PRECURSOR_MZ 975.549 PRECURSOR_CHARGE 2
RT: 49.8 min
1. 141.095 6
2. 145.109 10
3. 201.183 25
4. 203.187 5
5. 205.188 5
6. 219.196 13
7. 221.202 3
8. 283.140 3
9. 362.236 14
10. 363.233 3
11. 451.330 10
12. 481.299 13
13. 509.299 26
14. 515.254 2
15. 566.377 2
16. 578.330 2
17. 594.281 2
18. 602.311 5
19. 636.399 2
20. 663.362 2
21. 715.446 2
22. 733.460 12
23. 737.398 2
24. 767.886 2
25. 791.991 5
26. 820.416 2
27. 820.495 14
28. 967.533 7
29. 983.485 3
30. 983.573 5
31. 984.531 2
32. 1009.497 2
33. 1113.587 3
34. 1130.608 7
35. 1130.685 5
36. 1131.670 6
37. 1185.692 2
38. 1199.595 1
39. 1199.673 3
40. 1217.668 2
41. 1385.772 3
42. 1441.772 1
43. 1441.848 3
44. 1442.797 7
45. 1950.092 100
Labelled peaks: 636.399 -> y3 +ANK[iTRAQ8plex]; 733.460 -> y4 +P; 967.533 -> y6 +FS; 1441.772 -> y10; 362.236 -> b1 +[iTRAQ8plex]-G; 509.299 -> b2 +F; 820.495 -> b5 +PTI; 1130.608 -> b7 +YF; 1217.668 -> b8 +S; 715.446 -> y4-H2O; 1113.587 -> y7-NH3; 481.299 -> a2; 1950.092 -> parent; 283.140 -> PAN internal
Proposed peptide: [iTRAQ8plex]-GFPTIYFSPANK[iTRAQ8plex]
How sure: 99%
Molecular formula: C79[13C]14H140N20[15N]2O23 | Calculated mass: 1949.0872 Da | Cleavages seen: 7 of 11 | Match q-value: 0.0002 | Protein match: Protein disulfide-isomerase A3 (PDIA3, P30101) | Location: 449-460 | Neutral mass: 1949.083 Da

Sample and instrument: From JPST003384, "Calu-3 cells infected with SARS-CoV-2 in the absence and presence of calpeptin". Sample: Homo sapiens. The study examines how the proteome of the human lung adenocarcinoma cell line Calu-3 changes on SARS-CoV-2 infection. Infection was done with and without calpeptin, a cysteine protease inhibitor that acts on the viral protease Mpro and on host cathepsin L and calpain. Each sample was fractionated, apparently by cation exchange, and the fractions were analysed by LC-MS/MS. The sample: strain: Calu-3; material: cells. The proteins were cleaved with trypsin. Acquisition instrument: TripleTOF 5600.